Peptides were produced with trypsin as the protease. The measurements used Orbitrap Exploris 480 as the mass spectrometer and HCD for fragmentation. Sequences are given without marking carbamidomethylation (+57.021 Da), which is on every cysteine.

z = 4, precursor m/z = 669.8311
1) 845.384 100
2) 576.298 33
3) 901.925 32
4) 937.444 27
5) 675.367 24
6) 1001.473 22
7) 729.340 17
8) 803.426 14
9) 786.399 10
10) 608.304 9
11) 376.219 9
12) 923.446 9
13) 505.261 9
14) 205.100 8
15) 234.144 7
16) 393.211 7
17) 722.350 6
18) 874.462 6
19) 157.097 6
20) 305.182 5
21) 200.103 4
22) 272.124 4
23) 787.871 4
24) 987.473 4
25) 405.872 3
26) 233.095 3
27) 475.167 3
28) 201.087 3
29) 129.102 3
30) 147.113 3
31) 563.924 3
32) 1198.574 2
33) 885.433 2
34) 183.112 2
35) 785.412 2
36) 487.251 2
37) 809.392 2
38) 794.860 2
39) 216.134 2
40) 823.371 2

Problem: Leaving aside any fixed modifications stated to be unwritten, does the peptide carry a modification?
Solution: Nope.

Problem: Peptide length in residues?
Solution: The peptide has 26 residues.

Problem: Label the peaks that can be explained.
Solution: y1 +K (147.113), y2 +S (234.144), y3 +A (305.182), y4 +A (376.219), y5 +E (505.261), y6 +A (576.298), y7 +V (675.367), y8 +Q (803.426), y9 +A (874.462), b2 +TM (233.095), b12++ (608.304), b12+++ (405.872), b14++ +PM (722.350), b15++ +M (787.871), b16++ +D (845.384), b16+++ (563.924), b17++ +L (901.925), b18++ +A (937.444), b19++ +Q (1001.473), y1-H2O (129.102), y2-H2O (216.134), y5-H2O (487.251), y8-H2O (785.412), y8-NH3 (786.399), y8-H2O++ (393.211), b12-NH3 (1198.574), a2 (205.100), AQ internal (200.103), AE internal (201.087), AEA internal (272.124), PMMD internal (475.167)

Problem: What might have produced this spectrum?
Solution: {"TMGGGGRSRQVQPMMDLAQVAEAASK": "99%"}